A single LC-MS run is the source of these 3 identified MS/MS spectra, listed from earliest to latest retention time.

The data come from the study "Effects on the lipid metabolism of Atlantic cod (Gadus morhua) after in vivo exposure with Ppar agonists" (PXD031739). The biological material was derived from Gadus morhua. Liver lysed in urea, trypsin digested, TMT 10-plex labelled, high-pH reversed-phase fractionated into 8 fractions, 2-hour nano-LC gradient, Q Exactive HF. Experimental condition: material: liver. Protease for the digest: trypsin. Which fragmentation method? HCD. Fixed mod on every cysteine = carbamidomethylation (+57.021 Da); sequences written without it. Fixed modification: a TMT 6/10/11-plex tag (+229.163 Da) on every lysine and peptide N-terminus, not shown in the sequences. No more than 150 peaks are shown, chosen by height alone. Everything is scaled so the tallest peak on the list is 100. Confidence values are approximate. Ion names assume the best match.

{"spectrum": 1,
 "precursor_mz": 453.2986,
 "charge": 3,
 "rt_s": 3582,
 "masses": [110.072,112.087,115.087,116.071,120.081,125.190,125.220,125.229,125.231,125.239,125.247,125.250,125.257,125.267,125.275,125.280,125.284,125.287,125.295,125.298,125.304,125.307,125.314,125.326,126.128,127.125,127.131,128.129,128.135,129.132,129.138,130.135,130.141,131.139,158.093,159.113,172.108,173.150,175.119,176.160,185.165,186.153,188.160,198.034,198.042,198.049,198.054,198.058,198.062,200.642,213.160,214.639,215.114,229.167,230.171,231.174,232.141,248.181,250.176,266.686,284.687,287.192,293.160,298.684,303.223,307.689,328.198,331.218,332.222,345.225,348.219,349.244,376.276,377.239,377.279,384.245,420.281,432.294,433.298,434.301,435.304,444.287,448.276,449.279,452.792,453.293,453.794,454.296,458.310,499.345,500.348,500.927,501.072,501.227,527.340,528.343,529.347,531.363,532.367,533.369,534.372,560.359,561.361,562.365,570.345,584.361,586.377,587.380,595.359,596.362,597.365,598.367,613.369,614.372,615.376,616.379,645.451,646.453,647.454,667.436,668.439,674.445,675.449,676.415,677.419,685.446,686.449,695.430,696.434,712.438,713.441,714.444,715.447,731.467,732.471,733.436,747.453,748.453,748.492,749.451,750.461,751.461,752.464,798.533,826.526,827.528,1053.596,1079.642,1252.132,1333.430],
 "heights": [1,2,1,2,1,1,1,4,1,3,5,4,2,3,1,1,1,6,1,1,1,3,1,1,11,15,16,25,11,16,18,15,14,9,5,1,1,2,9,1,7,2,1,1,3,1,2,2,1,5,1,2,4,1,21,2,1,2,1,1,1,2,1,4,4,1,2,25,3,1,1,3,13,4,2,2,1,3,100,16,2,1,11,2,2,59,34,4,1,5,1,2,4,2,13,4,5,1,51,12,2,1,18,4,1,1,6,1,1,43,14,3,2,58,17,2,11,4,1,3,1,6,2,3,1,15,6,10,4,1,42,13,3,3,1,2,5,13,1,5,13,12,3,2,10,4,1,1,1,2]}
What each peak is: y1+ 376.28; y2+ 433.30; y3+ 532.37; y3++ 266.69; y4+ 645.45; b1+ 331.22; b3+ 527.34; b4+ 614.37; b5+ 713.44; b6+ 826.53; b4-H2O+ 596.36; b5-H2O+ 695.43; a1+ 303.22; a3+ 499.35; a4+ 586.38; a5+ 685.45; a6+ 798.53; VL-CO internal 185.17; VL internal 213.16; cleaved tag 230.17; tag reporter 126.13; tag reporter 127.13; tag reporter 127.13; tag reporter 128.13; tag reporter 128.14; tag reporter 129.13; tag reporter 129.14; tag reporter 130.14; tag reporter 130.14; tag reporter 131.14; cleaved tag 13C 231.17; b1+ 13C 332.22; y1+ 13C 377.28; y2+ 13C 434.30; y2+ 13C2 435.30; a3+ 13C 500.35; b3+ 13C 528.34; y3+ 13C 533.37; y3+ 13C2 534.37; a4+ 13C 587.38; b4-H2O+ 13C 597.37; b4-H2O+ 13C2 598.37; b4+ 13C 615.38; b4+ 13C2 616.38; y4+ 13C 646.45; y4+ 13C2 647.45; a5+ 13C 686.45; b5-H2O+ 13C 696.43; b5+ 13C 714.44; b5+ 13C2 715.45; b6+ 13C 827.53
Potential peptides:
  TPVSVLVGK [99%]
Precursor mass error: -0.5 ppm
Explained intensity: 66%
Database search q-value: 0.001
Precursor neutral mass: 1356.874 Da
Stretches of unproven order: P2-V3

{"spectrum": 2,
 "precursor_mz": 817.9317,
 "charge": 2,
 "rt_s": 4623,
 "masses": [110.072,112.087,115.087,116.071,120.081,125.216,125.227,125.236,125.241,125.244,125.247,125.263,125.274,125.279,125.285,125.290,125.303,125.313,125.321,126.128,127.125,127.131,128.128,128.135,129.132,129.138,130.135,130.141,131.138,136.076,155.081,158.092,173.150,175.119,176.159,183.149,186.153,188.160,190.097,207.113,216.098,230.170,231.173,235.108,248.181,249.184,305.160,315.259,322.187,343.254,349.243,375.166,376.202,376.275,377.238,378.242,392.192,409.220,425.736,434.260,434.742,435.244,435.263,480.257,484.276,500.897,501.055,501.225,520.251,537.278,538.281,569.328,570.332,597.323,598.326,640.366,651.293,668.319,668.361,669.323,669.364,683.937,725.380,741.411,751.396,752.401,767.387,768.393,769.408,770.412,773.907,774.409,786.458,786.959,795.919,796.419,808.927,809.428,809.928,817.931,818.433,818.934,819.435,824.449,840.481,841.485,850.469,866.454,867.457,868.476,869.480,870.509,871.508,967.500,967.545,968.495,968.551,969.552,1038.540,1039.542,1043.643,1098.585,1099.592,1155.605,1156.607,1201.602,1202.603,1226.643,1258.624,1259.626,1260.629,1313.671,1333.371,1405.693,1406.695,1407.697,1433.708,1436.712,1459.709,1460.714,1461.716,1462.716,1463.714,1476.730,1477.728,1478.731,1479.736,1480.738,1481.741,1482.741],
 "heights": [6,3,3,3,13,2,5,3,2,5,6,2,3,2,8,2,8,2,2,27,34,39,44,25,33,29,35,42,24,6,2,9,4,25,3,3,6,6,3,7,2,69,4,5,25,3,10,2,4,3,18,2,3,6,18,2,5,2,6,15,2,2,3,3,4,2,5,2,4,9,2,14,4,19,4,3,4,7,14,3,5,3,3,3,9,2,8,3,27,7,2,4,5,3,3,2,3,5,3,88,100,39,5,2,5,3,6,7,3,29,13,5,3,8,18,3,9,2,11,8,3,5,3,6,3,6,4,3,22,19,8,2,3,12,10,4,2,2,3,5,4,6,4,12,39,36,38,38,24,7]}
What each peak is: y1+ 175.12; y2+ 322.19; y3+ 409.22; y4+ 480.26; y5+ 537.28; y6+ 668.32; y7+ 767.39; y8+ 866.45; y9+ 967.50; y10+ 1038.54; y11+ 1201.60; y12+ 1258.62; b1+ 377.24; b2+ 434.26; b3+ 597.32; b4+ 668.36; b5+ 769.41; b6+ 868.48; b7+ 967.55; b8+ 1098.59; b9+ 1155.61; b10+ 1226.64; b11+ 1313.67; y1-NH3+ 158.09; y2-NH3+ 305.16; y3-NH3+ 392.19; y5-NH3+ 520.25; y6-NH3+ 651.29; b5-H2O+ 751.40; b6-H2O+ 850.47; a1+ 349.24; a3+ 569.33; a4+ 640.37; a5+ 741.41; a6+ 840.48; precursor-H2O++ 808.93; precursor++ 817.93; YA-CO internal 207.11; GAS internal 216.10; YA internal 235.11; immonium R-NH3 112.09; immonium F 120.08; immonium Y 136.08; cleaved tag 230.17; tag reporter 126.13; tag reporter 127.13; tag reporter 127.13; tag reporter 128.13; tag reporter 128.14; tag reporter 129.13; tag reporter 129.14; tag reporter 130.14; tag reporter 130.14; tag reporter 131.14; cleaved tag 13C 231.17; b1+ 13C 378.24; b2+ 13C 435.26; y5+ 13C 538.28; a3+ 13C 570.33; b3+ 13C 598.33; y6+ 13C 669.32; b4+ 13C 669.36; b5-H2O+ 13C 752.40; y7+ 13C 768.39; b5+ 13C 770.41; precursor-H2O++ 13C 809.43; precursor-H2O++ 13C2 809.93; precursor++ 13C 818.43; precursor++ 13C2 818.93; precursor++ 13C3 819.44; a6+ 13C 841.49; y8+ 13C 867.46; b6+ 13C 869.48; y9+ 13C 968.50; b7+ 13C 968.55; b7+ 13C2 969.55; y10+ 13C 1039.54; b8+ 13C 1099.59; b9+ 13C 1156.61; y11+ 13C 1202.60; y12+ 13C 1259.63; y12+ 13C2 1260.63
Potential peptides:
  FGYATVVMGASFR [99%]
Precursor mass error: -0.1 ppm
Explained intensity: 72%
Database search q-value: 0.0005
Protein's organism: Gadus morhua
Precursor neutral mass: 1633.849 Da
Stretches of unproven order: none

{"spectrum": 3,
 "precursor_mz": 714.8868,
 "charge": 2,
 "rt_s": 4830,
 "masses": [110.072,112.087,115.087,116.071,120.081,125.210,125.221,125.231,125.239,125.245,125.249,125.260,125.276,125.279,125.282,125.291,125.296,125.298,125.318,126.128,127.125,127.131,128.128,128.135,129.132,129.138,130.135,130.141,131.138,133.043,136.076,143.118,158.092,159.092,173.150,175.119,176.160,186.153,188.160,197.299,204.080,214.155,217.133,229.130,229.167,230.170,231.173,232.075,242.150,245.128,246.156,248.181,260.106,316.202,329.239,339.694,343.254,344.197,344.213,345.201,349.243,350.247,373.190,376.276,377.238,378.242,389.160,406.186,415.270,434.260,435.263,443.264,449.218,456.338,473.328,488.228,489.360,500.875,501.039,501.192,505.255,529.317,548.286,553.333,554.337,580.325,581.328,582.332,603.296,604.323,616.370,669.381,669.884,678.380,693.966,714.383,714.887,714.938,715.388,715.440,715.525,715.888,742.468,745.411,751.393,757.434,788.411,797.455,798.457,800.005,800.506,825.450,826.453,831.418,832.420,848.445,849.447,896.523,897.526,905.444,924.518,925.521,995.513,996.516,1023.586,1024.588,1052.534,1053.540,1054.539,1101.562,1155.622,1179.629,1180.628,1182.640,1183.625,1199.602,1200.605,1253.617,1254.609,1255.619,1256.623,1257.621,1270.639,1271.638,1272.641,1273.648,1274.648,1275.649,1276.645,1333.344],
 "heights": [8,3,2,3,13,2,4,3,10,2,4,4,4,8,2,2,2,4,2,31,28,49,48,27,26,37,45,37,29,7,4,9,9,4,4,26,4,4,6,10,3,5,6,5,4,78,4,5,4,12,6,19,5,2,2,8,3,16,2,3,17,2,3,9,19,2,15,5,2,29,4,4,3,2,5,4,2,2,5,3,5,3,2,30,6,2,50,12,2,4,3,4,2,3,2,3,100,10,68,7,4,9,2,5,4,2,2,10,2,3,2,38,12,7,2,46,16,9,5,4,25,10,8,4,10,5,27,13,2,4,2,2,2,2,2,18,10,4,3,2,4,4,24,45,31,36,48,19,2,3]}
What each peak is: y1+ 175.12; y2+ 246.16; y3+ 406.19; y4+ 505.26; y5+ 604.32; y6+ 751.39; y7+ 848.45; y8+ 995.51; y9+ 1052.53; b1+ 377.24; b2+ 434.26; b3+ 581.33; b4+ 678.38; b5+ 825.45; b6+ 924.52; b7+ 1023.59; b8+ 1183.63; y1-NH3+ 158.09; y2-NH3+ 229.13; y3-NH3+ 389.16; y4-NH3+ 488.23; y7-NH3+ 831.42; a1+ 349.24; a3+ 553.33; a5+ 797.46; a6+ 896.52; a8+ 1155.62; precursor++ 714.89; CA-CO internal 204.08; FP-CO internal 217.13; CA internal 232.08; FP internal 245.13; VC internal 260.11; PFV internal 344.20; PFVV internal 443.26; GFPF internal 449.22; PFVVC internal 603.30; immonium R-NH3 112.09; immonium F 120.08; immonium C(cam) 133.04; cleaved tag 230.17; tag reporter 126.13; tag reporter 127.13; tag reporter 127.13; tag reporter 128.13; tag reporter 128.14; tag reporter 129.13; tag reporter 129.14; tag reporter 130.14; tag reporter 130.14; tag reporter 131.14; cleaved tag 13C 231.17; PFV internal 13C 345.20; a1+ 13C 350.25; b1+ 13C 378.24; b2+ 13C 435.26; a3+ 13C 554.34; b3+ 13C 582.33; precursor++ 13C 715.39; precursor++ 13C2 715.89; a5+ 13C 798.46; b5+ 13C 826.45; y7-NH3+ 13C 832.42; y7+ 13C 849.45; a6+ 13C 897.53; b6+ 13C 925.52; y8+ 13C 996.52; b7+ 13C 1024.59; y9+ 13C 1053.54; y9+ 13C2 1054.54
Potential peptides:
  FGFPFVVCAR [99%]
Precursor mass error: +0.3 ppm
Explained intensity: 70%
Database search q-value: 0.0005
Protein's organism: Gadus morhua
Precursor neutral mass: 1427.759 Da
Stretches of unproven order: none